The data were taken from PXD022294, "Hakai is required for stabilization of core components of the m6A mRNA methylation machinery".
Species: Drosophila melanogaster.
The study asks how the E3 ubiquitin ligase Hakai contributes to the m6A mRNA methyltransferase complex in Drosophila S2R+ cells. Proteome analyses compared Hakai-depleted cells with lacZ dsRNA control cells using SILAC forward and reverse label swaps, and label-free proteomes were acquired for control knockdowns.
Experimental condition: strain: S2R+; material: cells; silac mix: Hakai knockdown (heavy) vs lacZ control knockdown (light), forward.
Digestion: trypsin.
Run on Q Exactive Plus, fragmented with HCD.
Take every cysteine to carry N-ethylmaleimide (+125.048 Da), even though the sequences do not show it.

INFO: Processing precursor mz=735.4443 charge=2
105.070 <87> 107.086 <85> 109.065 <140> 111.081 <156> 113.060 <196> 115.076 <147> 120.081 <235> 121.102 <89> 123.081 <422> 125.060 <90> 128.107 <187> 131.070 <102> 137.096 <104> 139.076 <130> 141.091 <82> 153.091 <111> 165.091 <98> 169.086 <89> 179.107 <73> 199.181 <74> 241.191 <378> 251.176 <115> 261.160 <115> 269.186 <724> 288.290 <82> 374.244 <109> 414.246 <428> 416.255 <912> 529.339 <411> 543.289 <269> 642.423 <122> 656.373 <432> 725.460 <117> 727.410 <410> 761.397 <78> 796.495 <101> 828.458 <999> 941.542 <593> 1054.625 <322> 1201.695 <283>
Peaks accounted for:
mz,ion
414.246,y4
543.289,y5
656.373,y6
727.410,y7
828.458,y8
941.542,y9
1054.625,y10
1201.695,y11
269.186,b2
416.255,b3
529.339,b4
642.423,b5
251.176,b2-H2O
725.460,b6-H2O
796.495,b7-H2O
128.107,a1
241.191,a2
261.160,internal LF
374.244,internal LFL
120.081,F immonium
Suggested sequence: (ac)-LLFLLTALEPAAR
Certainty: fairly high, 85%
Theoretical neutral mass: 1468.8654 Da; Share of listed intensity explained: 75%; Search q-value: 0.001; Measured neutral mass: 1468.874 Da